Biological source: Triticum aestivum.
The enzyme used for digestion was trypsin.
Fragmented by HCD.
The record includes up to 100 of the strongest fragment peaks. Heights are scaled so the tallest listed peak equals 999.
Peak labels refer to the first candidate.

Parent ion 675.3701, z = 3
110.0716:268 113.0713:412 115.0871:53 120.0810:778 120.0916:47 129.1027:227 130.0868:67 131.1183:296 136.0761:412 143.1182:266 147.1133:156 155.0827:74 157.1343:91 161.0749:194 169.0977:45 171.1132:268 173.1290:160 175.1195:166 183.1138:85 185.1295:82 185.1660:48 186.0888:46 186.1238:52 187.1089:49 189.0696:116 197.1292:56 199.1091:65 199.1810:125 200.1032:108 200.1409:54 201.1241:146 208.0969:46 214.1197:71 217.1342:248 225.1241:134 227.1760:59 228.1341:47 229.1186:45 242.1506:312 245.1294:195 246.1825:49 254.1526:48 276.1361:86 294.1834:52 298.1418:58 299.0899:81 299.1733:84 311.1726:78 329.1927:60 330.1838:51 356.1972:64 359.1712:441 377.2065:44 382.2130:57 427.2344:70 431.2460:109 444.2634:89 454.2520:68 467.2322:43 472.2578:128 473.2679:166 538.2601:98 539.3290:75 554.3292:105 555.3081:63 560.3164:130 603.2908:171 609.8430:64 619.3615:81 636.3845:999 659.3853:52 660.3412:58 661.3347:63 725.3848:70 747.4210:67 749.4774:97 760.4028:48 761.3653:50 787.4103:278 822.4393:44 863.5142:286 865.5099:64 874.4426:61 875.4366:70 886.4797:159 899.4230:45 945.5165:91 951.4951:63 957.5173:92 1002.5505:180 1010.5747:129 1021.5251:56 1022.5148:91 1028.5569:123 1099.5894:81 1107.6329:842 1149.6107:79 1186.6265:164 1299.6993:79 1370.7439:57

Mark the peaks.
[(147.11, "y1 +K"), (294.18, "y2 +F"), (431.25, "y3 +H"), (603.29, "y5 +GD"), (787.41, "y7 +LA"), (886.48, "y8 +V"), (957.52, "y9 +A"), (1028.56, "y10 +A"), (1099.59, "y11 +A"), (1186.63, "y12 +S"), (1299.70, "y13 +L"), (1370.74, "y14 +A"), (171.11, "b2 +VA"), (299.17, "b3 +Q"), (356.20, "b4 +G"), (129.10, "y1-H2O"), (130.09, "y1-NH3"), (143.12, "a2"), (214.12, "int. AAA"), (228.13, "int. GGL"), (242.15, "int. AAV"), (110.07, "imm. H"), (120.08, "imm. F")]

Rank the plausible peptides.
1) VAQGGLQALSAAAVLAGDHFK, probability 99%

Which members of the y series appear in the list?
y1, y2, y3, y5, y7, y8, y9, y10, y11, y12, y13 and y14.